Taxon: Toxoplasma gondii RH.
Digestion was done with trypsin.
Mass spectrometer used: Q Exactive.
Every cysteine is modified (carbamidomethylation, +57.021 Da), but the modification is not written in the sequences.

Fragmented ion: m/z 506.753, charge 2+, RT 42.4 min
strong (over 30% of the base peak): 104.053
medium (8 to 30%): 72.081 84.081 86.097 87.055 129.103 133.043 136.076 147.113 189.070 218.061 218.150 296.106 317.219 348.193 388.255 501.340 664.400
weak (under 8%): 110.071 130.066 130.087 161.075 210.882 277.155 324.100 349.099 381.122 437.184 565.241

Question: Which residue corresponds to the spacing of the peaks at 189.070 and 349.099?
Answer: Taking the difference yields 160.029, in agreement with cysteine (C) with carbamidomethylation, residue mass 160.031.

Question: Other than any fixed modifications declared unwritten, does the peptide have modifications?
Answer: No, none.

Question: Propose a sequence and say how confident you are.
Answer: MGCYLAVAK, 0.99

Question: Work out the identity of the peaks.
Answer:
72.081 Imm-V
84.081 Imm-K-NH3
86.097 Imm-L/I
104.053 Imm-M
129.103 y1-H2O
130.087 y1-NH3
133.043 Imm-C(cam)
136.076 Imm-Y
147.113 y1
161.075 a2
189.070 b2
218.061 internal GC
218.150 y2
277.155 internal YL
296.106 internal CY-CO
317.219 y3
324.100 internal CY
348.193 internal YLA
349.099 b3
381.122 internal GCY
388.255 y4
437.184 internal CYL
501.340 y5
664.400 y6

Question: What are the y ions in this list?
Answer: y1, y2, y3, y4, y5 and y6.